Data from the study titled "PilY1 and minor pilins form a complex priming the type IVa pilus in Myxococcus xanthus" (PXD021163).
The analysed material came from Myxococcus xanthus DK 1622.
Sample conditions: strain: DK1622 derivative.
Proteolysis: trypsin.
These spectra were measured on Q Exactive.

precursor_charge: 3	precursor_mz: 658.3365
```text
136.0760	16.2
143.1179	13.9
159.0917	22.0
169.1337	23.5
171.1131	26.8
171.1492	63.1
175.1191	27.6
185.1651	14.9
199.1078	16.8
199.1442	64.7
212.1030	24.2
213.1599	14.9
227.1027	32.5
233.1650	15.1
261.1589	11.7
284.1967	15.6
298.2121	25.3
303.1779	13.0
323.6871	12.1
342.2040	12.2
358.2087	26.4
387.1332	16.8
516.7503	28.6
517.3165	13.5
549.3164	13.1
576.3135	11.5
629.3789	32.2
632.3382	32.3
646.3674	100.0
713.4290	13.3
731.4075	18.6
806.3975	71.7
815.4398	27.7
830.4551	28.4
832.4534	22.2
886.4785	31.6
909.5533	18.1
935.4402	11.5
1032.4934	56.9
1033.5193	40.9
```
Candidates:
1. VVVLEWTNPEC[+57.0215]PFVQR (confidence 99%)
Modifications: carbamidomethylation on C11
Molecular formula: C90H137N23O25S
Calculated mass: 1971.9877 Da
Mass error: +0.0 ppm
Backbone bonds with an ion: 9 of 15
Protein match: Thioredoxin domain-containing protein (MXAN_0290, Q1DFK3)
Residues: 51-66
Taxon: Myxococcus xanthus
Observed mass: 1971.988 Da
Order not fixed by the main ion series: L4-N8, F13-V14
What each peak is:
m/z 175.1191: y1
m/z 303.1779: y2
m/z 549.3164: y4
m/z 646.3674: y5
m/z 323.6871: y5²⁺
m/z 806.3975: y6
m/z 935.4402: y7
m/z 1032.4934: y8
m/z 516.7503: y8²⁺
m/z 199.1442: b2
m/z 298.2121: b3
m/z 171.1492: a2
m/z 185.1651: internal-VL-CO
m/z 199.1078: internal-PE-CO
m/z 212.1030: internal-NP
m/z 213.1599: internal-VL
m/z 227.1027: internal-PE
m/z 342.2040: internal-VLE
m/z 387.1332: internal-PEC[+57.0215]
m/z 159.0917: imm W
Probable second peptide in the scan: AVLFAGEPFPIR, 2+, precursor 658.87. Ions: b2 171.1131, b3 284.1967, y5 629.3789, y7 815.4398, y8 886.4785